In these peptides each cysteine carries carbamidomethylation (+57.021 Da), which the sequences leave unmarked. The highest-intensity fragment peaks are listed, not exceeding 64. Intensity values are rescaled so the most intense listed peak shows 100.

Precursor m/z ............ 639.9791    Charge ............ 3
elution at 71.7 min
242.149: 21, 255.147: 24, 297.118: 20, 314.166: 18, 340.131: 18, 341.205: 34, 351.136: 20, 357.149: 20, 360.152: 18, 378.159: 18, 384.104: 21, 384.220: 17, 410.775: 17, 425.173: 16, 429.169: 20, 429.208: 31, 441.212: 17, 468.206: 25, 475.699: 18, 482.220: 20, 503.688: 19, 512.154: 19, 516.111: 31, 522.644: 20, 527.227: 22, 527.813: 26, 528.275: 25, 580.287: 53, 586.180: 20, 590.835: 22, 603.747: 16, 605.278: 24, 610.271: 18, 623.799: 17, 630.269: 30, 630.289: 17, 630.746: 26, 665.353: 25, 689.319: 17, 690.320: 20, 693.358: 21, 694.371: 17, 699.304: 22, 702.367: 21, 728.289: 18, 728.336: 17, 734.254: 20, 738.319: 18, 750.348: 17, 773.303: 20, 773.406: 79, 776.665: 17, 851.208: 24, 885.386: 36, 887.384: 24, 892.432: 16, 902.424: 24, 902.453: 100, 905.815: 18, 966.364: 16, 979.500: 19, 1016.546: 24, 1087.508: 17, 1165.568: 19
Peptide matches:
1. CNELLSWLEANQLAEK	probable
Modified residues: only the fixed ones
Formula: C83H132N22O28S
Precursor error: -7.7 ppm
Bonds covered: 4 of 15
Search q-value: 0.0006
Annotation:
  702.367 y6
  773.406 y7
  902.453 y8
  630.289 b5
  699.304 b6-H2O
  885.386 b7-H2O

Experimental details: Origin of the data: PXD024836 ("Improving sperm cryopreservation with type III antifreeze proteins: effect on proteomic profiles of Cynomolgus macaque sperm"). Sample details: organism: Macaca fascicularis; material: sperm. Peptides were produced with trypsin as the protease. Recorded on timsTOF Pro.